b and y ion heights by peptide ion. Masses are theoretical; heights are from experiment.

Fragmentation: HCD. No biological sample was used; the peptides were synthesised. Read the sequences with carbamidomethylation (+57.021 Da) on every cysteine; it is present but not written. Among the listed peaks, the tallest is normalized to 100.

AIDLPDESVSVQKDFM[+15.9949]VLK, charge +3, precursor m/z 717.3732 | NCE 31
147.113, 6 = y(1)+
185.128, 36 = b(2)+
260.197, 9 = y(2)+
300.155, 100 = b(3)+
359.265, 3 = y(3)+
413.239, 5 = b(4)+
506.301, 2 = y(4)+
605.829, 2 = y(10)++
653.369, 6 = y(5)+
655.363, 2 = y(11)++
698.879, 5 = y(12)++
763.400, 8 = y(13)++
768.396, 5 = y(6)+
820.914, 6 = y(14)++
869.440, 72 = y(15)++
896.491, 6 = y(7)+
925.982, 7 = y(16)++
983.496, 22 = y(17)++
1024.550, 7 = y(8)+
1123.618, 3 = y(9)+
1210.650, 11 = y(10)+
1309.718, 2 = y(11)+
1396.750, 2 = y(12)+

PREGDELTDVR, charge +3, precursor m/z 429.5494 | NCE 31
175.119, 12 = y(1)+
195.111, 1 = y(3)++
220.616, 2 = b(4)++
245.635, 6 = y(4)++
254.161, 6 = b(2)+
274.187, 100 = y(2)+
278.130, 25 = b(5)++
302.177, 1 = y(5)++
342.651, 21 = b(6)++
383.204, 2 = b(3)+
389.214, 27 = y(3)+
399.193, 5 = b(7)++
424.211, 2 = y(7)++
440.225, 5 = b(4)+
449.717, 2 = b(8)++
490.262, 65 = y(4)+
555.252, 39 = b(5)+
595.294, 3 = y(10)++
603.346, 14 = y(5)+
684.295, 80 = b(6)+
732.389, 2 = y(6)+
797.379, 11 = b(7)+

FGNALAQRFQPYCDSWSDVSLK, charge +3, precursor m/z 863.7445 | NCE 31
147.113, 37 = y(1)+
205.097, 37 = b(2)+
260.197, 23 = y(2)+
319.140, 94 = b(3)+
347.229, 65 = y(3)+
390.177, 49 = b(4)+
429.733, 3 = b(8)++
446.297, 46 = y(4)+
503.261, 22 = b(5)+
503.267, 22 = b(9)++
561.324, 15 = y(5)+
567.296, 9 = b(10)++
574.298, 5 = b(6)+
598.766, 3 = y(10)++
615.823, 4 = b(11)++
648.356, 39 = y(6)+
702.357, 3 = b(7)+
728.824, 34 = y(12)++
834.436, 21 = y(7)+
858.458, 18 = b(8)+
921.468, 40 = y(8)+
944.438, 10 = y(15)++
1005.526, 16 = b(9)+
1008.468, 25 = y(16)++
1036.495, 33 = y(9)+
1043.986, 100 = y(17)++
1100.528, 60 = y(18)++
1133.585, 61 = b(10)+
1136.047, 22 = y(19)++
1193.068, 8 = y(20)++
1196.525, 43 = y(10)+
1221.579, 10 = y(21)++
1222.060, 15 = b(21)++
1359.589, 12 = y(11)+
1393.701, 3 = b(12)+
1456.641, 47 = y(12)+
1755.791, 5 = b(15)+
1941.870, 3 = b(16)+

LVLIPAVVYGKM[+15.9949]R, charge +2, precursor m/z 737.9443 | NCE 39
175.119, 5 = y(1)+
213.160, 100 = b(2)+
322.154, 1 = y(2)+
326.244, 36 = b(3)+
385.205, 1 = y(6)++
434.739, 1 = y(7)++
439.328, 1 = b(4)+
450.249, 1 = y(3)+
470.258, 1 = y(8)++
507.271, 3 = y(4)+
518.784, 6 = y(9)++
575.326, 1 = y(10)++
670.334, 5 = y(5)+
769.403, 5 = y(6)+
868.471, 3 = y(7)+
939.508, 2 = y(8)+
1036.561, 16 = y(9)+
1149.645, 1 = y(10)+
1262.729, 1 = y(11)+

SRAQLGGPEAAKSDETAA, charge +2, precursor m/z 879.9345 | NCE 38
161.092, 6 = y(2)+
244.140, 12 = b(2)+
262.140, 5 = y(3)+
315.178, 14 = b(3)+
432.209, 3 = y(9)++
443.236, 27 = b(4)+
448.733, 17 = b(9)++
484.251, 11 = b(10)++
519.770, 2 = b(11)++
556.320, 30 = b(5)+
583.817, 2 = b(12)++
602.278, 3 = y(13)++
613.342, 31 = b(6)+
627.333, 23 = b(13)++
670.363, 59 = b(7)+
684.847, 29 = b(14)++
721.336, 10 = y(7)+
749.368, 8 = b(15)++
767.416, 6 = b(8)+
792.373, 4 = y(8)+
799.892, 3 = b(16)++
835.411, 4 = b(17)++
863.411, 2 = y(9)+
896.458, 100 = b(9)+
967.496, 57 = b(10)+
1038.533, 98 = b(11)+
1166.628, 26 = b(12)+
1316.633, 1 = y(14)+
1368.687, 9 = b(14)+
1497.729, 2 = b(15)+